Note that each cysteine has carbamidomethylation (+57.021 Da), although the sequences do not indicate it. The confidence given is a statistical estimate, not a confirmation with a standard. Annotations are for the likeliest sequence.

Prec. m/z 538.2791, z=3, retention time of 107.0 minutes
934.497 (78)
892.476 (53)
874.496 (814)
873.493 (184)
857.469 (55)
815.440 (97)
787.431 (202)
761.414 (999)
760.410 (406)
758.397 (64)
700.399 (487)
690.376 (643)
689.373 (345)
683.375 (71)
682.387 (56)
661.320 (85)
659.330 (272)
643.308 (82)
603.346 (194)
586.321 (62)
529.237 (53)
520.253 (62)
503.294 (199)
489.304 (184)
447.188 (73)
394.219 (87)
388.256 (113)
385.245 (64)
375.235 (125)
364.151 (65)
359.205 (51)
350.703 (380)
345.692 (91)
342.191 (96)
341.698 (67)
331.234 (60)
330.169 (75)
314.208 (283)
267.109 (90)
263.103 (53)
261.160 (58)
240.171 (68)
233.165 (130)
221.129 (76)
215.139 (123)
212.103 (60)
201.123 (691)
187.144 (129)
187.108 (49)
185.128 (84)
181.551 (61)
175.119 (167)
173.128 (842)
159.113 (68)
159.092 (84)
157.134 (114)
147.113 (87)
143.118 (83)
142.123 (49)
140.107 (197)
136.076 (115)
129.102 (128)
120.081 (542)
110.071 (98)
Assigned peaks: 147.113 [y1 +K] | 331.234 [y2 +K(prop)] | 388.256 [y3 +G] | 489.304 [y4 +T] | 603.346 [y5 +N] | 700.399 [y6 +P] | 350.703 [y6 2+] | 787.431 [y7 +S] | 394.219 [y7 2+] | 934.497 [y8 +F] | 215.139 [b2 +LT] | 129.102 [y1-H2O] | 314.208 [y2-NH3] | 586.321 [y5-NH3] | 682.387 [y6-H2O] | 683.375 [y6-NH3] | 341.698 [y6-H2O 2+] | 342.191 [y6-NH3 2+] | 661.320 [b6-H2O] | 187.144 [a2] | 364.151 [int. TFD] | 120.081 [F immonium]
Proposed sequence: LTFDTTFSPNTGK(prop)K
Probability correct: 0.90
Lower-ranked matches: -
PTMs: propionylation on K13
Intensity explained: 31%
Bonds covered: 9 of 13
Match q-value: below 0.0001
From protein: Non-selective voltage-gated ion channel VDAC2 (VDAC2, P45880)
Protein's organism: Homo sapiens
Stretches of unproven order: L1-T2, F3-T6

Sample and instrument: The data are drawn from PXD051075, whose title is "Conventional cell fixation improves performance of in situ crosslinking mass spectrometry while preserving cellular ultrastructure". Organisms in this study: Escherichia coli and Homo sapiens. The study tests whether pre-fixing cells with 4% formaldehyde, optionally followed by Triton X-100 permeabilization, preserves cell structure and improves in situ protein labeling and crosslinking for crosslinking mass spectrometry. These runs are monovalent NHS-ester labeling experiments in A549 lung carcinoma cells, comparing live cells with formaldehyde-fixed and fixed plus permeabilized cells, to measure the percent of the proteome labeled. Experimental condition: strain: A549; material: cells; treatment: no fixation; dose: 1 mM labeling reagent; time: 30 min labeling; medium: Ham's F-12K with 10% FBS. Enzyme used for proteolysis: trypsin. Mass spectrometer Orbitrap Eclipse, fragmentation HCD.